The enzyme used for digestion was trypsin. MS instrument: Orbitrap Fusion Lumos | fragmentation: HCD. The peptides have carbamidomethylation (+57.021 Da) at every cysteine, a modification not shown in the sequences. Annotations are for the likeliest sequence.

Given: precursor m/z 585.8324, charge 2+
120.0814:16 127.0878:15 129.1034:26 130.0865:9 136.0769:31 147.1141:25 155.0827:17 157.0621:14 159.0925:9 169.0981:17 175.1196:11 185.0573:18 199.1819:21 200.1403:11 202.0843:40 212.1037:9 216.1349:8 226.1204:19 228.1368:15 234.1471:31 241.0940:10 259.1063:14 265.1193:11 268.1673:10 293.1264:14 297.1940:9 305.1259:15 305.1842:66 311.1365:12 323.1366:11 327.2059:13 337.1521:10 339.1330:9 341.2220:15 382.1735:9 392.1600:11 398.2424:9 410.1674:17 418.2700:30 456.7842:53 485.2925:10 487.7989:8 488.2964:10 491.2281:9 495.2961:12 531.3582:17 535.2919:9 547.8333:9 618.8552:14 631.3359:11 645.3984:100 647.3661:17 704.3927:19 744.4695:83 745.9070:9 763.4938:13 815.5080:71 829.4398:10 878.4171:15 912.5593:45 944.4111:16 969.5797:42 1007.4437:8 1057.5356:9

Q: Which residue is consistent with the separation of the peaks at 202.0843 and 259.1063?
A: Subtraction gives 57.0220, which matches the residue mass of glycine (G) (57.0215).

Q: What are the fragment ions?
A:
147.1141	y1 +K
234.1471	y2 +S
305.1842	y3 +A
418.2700	y4 +I
531.3582	y5 +L
645.3984	y6 +N
744.4695	y7 +V
815.5080	y8 +A
912.5593	y9 +P
456.7842	y9(2+)
969.5797	y10 +G
485.2925	y10(2+)
202.0843	b2 +SN
259.1063	b3 +G
129.1034	y1-H2O
130.0865	y1-NH3
216.1349	y2-H2O
185.0573	b2-NH3
241.0940	b3-H2O
339.1330	b4-NH3
410.1674	b5-NH3
127.0878	int. GP-CO
155.0827	int. GP
169.0981	int. PA
200.1403	int. NL-CO
226.1204	int. GPA
228.1368	int. NL
268.1673	int. PAV
327.2059	int. VNL
341.2220	int. NLI
398.2424	int. AVNL
495.2961	int. PAVNL

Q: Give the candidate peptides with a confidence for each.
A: SNGPAVNLIASK
Match probability: 0.99

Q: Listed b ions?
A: b2 and b3.

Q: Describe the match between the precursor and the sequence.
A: Calculation gives m/z 585.8275, hence an error of +8.4 ppm.

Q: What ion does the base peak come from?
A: The peak at m/z 645.3984 belongs to y6, i.e. the last 6 residues (NLIASK), charge 1+.